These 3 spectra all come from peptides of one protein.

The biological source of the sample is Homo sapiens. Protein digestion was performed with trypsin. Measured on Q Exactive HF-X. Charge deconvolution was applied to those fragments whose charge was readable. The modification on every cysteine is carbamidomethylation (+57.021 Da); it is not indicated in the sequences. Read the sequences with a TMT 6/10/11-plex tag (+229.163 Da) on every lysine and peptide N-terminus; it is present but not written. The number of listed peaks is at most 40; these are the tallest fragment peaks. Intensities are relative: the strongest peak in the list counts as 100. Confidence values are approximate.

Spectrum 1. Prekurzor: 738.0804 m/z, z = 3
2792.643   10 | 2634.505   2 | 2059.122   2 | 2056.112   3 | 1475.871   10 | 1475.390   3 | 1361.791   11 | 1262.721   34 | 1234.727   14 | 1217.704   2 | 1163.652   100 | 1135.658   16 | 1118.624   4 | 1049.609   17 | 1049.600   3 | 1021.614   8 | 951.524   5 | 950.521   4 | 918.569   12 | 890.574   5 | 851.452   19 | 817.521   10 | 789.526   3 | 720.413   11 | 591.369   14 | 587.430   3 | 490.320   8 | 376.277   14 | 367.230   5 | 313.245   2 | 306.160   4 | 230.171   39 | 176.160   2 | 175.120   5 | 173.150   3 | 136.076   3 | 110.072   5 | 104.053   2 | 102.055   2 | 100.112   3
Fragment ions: 376.277 -> y1 +K, 490.320 -> y2 +N, 591.369 -> y3 +T, 720.413 -> y4 +E, 851.452 -> y5 +M, 950.521 -> y6 +V, 587.430 -> b1 +K, 817.521 -> b3 +TE, 918.569 -> b4 +T, 1049.609 -> b5 +M, 1163.652 -> b6 +N, 1262.721 -> b7 +V, 1361.791 -> b8 +V, 789.526 -> a3, 890.574 -> a4, 1021.614 -> a5, 1135.658 -> a6, 1234.727 -> a7, 102.055 -> immonium E, 104.053 -> immonium M, 230.171 -> cleaved tag, 951.524 -> y6 13C
Best match: KTETMNVVMETNK
Chance of being right: 0.99

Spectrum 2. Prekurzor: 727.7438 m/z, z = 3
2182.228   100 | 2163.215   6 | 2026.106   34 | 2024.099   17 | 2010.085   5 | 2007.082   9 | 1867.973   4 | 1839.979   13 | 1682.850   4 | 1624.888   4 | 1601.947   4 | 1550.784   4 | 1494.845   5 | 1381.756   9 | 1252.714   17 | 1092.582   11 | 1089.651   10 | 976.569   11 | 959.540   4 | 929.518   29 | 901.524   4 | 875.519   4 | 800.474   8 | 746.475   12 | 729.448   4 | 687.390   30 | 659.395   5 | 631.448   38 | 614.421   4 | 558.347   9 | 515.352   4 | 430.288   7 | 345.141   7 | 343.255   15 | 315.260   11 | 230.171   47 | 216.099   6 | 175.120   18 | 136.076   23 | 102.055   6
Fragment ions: 175.120 -> y1 +R, 631.448 -> y3 +VK, 746.475 -> y4 +D, 875.519 -> y5 +E, 976.569 -> y6 +T, 1089.651 -> y7 +L, 1252.714 -> y8 +Y, 1381.756 -> y9 +E, 1494.845 -> y10 +L, 343.255 -> b1 +L, 430.288 -> b2 +S, 558.347 -> b3 +Q, 687.390 -> b4 +E, 800.474 -> b5 +L, 929.518 -> b6 +E, 1092.582 -> b7 +Y, 1550.784 -> b11, 515.352 -> y2-17, 614.421 -> y3-17, 729.448 -> y4-17, 959.540 -> y6-17, 315.260 -> a1, 659.395 -> a4, 901.524 -> a6, 216.099 -> int SQ, 345.141 -> int SQE, 102.055 -> immonium E, 136.076 -> immonium Y, 230.171 -> cleaved tag
Best match: LSQELEYLTEDVKR
Chance of being right: 0.99

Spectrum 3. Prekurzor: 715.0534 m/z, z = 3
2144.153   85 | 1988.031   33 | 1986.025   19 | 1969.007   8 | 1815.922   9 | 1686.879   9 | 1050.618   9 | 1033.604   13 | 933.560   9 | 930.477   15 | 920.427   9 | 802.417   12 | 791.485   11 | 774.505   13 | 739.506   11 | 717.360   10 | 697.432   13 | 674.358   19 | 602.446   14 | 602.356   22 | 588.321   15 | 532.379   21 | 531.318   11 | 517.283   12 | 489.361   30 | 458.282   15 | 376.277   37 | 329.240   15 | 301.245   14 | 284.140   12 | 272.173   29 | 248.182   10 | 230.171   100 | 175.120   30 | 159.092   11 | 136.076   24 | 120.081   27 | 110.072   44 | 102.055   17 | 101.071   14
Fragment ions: 175.120 -> y1 +R, 532.379 -> y2 +K, 774.505 -> y4 +IE, 1050.618 -> y6 +FE, 329.240 -> b1 +V, 458.282 -> b2 +E, 674.358 -> b4 +SE, 802.417 -> b5 +Q, 930.477 -> b6 +Q, 301.245 -> a1, 101.071 -> immonium Q, 102.055 -> immonium E, 120.081 -> immonium F, 136.076 -> immonium Y, 230.171 -> cleaved tag
Best match: VESEQQYFEIEKR
Chance of being right: 0.99

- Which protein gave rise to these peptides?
  Nucleoprotein TPR (TPR, P12270).